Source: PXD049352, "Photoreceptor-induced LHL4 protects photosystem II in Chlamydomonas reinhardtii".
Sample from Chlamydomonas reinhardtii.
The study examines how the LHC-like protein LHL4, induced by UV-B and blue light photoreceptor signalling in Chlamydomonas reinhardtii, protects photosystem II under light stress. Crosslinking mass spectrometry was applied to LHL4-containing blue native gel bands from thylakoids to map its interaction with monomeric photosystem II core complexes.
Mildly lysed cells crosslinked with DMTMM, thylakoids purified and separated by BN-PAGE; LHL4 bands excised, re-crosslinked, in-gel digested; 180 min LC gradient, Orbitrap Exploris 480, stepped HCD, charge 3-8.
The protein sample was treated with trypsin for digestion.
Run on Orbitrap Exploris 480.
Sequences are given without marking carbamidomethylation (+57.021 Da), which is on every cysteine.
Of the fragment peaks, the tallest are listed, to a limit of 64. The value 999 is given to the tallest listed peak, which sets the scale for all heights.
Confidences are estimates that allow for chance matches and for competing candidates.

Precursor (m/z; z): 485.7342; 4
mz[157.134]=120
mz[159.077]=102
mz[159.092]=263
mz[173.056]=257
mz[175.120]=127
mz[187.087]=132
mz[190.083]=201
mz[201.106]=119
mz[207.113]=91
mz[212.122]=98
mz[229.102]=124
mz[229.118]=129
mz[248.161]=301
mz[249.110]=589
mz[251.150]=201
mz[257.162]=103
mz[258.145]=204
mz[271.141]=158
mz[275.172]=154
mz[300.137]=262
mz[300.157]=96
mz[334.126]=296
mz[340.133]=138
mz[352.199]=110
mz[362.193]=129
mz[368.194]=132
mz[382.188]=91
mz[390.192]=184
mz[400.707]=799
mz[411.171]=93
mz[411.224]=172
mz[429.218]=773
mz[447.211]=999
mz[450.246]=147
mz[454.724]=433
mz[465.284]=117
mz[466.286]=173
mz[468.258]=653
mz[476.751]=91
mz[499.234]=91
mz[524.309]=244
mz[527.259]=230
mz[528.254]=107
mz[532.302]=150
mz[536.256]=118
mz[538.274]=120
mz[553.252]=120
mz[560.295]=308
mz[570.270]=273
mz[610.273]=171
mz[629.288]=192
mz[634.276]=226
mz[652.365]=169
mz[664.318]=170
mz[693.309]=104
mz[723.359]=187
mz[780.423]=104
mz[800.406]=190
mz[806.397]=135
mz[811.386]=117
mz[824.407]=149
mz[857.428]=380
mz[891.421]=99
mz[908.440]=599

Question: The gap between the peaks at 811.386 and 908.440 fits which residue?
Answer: The step is 97.054; proline (P) has residue mass 97.053 and matches it.

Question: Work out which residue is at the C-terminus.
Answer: Lysine, symbol K.

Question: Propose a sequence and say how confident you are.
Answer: AAQPMAIDAYPFHHDQK [99%]

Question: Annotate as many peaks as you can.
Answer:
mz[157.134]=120 ?
mz[159.077]=102 ?
mz[159.092]=263 ?
mz[173.056]=257 ?
mz[175.120]=127 ?
mz[187.087]=132 y3-NH3^2
mz[190.083]=201 ?
mz[201.106]=119 ?
mz[207.113]=91 ?
mz[212.122]=98 ?
mz[229.102]=124 ?
mz[229.118]=129 ?
mz[248.161]=301 ?
mz[249.110]=589 ?
mz[251.150]=201 ?
mz[257.162]=103 y2-H2O
mz[258.145]=204 y2-NH3
mz[271.141]=158 b3
mz[275.172]=154 y2
mz[300.137]=262 internal PMA
mz[300.157]=96 internal AID
mz[334.126]=296 ?
mz[340.133]=138 ?
mz[352.199]=110 ?
mz[362.193]=129 ?
mz[368.194]=132 b4
mz[382.188]=91 internal PFH
mz[390.192]=184 ?
mz[400.707]=799 ?
mz[411.171]=93 ?
mz[411.224]=172 ?
mz[429.218]=773 ?
mz[447.211]=999 ?
mz[450.246]=147 ?
mz[454.724]=433 y7^2
mz[465.284]=117 ?
mz[466.286]=173 ?
mz[468.258]=653 ?
mz[476.751]=91 ?
mz[499.234]=91 b5
mz[524.309]=244 ?
mz[527.259]=230 y4
mz[528.254]=107 ?
mz[532.302]=150 ?
mz[536.256]=118 y8^2
mz[538.274]=120 ?
mz[553.252]=120 ?
mz[560.295]=308 ?
mz[570.270]=273 b6
mz[610.273]=171 ?
mz[629.288]=192 y10^2
mz[634.276]=226 internal PFHHD
mz[652.365]=169 ?
mz[664.318]=170 y5
mz[693.309]=104 ?
mz[723.359]=187 ?
mz[780.423]=104 ?
mz[800.406]=190 ?
mz[806.397]=135 ?
mz[811.386]=117 y6
mz[824.407]=149 ?
mz[857.428]=380 ?
mz[891.421]=99 y7-NH3
mz[908.440]=599 y7

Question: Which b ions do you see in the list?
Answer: b3, b4, b5 and b6.

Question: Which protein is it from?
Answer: D-lactate dehydrogenase (cytochrome) (CHLRE_06g288700v5, A8J2E9), residues 484 to 500; number of other genes with the same peptide: 1.

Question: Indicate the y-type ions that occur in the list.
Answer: y2, y4, y5, y6, y7, y8 and y10.